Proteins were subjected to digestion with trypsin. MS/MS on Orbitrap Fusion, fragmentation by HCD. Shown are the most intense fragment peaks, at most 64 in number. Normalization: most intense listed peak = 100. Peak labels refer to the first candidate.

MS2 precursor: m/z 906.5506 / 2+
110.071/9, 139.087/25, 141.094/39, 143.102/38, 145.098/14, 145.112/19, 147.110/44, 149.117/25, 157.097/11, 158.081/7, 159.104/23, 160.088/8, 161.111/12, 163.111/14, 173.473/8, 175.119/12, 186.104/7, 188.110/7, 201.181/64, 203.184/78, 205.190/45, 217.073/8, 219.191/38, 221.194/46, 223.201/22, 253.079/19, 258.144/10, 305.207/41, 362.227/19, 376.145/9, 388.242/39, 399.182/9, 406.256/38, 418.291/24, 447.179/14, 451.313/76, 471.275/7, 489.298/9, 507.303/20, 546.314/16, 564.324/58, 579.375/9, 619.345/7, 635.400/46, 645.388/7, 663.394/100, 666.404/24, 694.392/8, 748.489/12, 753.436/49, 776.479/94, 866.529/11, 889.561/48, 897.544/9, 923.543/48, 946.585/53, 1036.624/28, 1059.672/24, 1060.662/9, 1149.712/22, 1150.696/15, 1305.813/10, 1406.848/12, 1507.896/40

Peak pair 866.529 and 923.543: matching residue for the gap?
Gap 57.014: glycine (G), residue mass 57.021.

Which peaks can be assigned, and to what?
663.394: b4; 776.479: b5; 451.313: y1; 564.324: b3; 946.585: b7; 753.436: y4; 889.561: b6; 923.543: y6; 635.400: a4; 406.256: b1; 1036.624: y7; 1059.672: b8; 666.404: y3; 1149.712: y8; 507.303: b2; 546.314: b3-18; 1406.848: y11; 157.097: int. GV; 866.529: y5; 1305.813: y10; 258.144: int. TGV; 489.298: b2-18; 579.375: y2; 897.544: precursor-18^2; 645.388: b4-18

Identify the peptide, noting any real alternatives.
[+304.2054]-TTGVLLGISSQK[+304.2054]
How sure: secure, 99%